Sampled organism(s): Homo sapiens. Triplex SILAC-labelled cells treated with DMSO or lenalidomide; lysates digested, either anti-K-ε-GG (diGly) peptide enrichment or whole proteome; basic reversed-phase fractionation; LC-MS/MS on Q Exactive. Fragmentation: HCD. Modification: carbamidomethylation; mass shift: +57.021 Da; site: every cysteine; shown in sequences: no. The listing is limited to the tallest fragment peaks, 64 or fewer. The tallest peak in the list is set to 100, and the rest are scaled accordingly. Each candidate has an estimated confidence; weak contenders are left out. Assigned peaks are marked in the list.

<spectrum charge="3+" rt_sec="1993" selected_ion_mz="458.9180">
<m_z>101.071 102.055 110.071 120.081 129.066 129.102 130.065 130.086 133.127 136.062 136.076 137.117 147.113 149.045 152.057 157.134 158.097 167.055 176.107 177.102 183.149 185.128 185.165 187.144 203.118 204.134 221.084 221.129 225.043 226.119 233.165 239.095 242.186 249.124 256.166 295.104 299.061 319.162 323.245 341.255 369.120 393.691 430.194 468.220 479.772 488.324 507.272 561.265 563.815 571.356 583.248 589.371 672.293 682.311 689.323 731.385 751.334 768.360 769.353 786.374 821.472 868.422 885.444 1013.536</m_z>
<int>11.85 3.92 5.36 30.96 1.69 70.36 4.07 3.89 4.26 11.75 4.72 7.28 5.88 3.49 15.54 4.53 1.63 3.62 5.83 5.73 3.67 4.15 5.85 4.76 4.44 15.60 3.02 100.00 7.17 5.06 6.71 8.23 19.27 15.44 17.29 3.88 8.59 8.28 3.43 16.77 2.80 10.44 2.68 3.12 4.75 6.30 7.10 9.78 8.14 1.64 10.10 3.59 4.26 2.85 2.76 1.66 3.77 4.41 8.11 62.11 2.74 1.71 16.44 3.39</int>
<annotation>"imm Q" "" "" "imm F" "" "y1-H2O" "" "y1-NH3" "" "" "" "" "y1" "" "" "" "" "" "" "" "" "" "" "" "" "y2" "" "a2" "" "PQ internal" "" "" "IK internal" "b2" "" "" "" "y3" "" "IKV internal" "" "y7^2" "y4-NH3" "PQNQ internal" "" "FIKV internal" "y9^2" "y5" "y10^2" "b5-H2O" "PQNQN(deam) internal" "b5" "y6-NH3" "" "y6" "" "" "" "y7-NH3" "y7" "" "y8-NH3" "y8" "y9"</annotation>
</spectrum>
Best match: TFIKVPQNQN(deam)GK
Match confidence: 0.99
PTMs: deamidation on N10
Molecular formula: C61H99N17O19
Calculated monoisotopic mass: 1373.7303 Da
Explained intensity: 71%
Bond coverage: 9 of 11
Measured neutral mass: 1373.732 Da
Order taken from the database: T1-F2, N8-Q9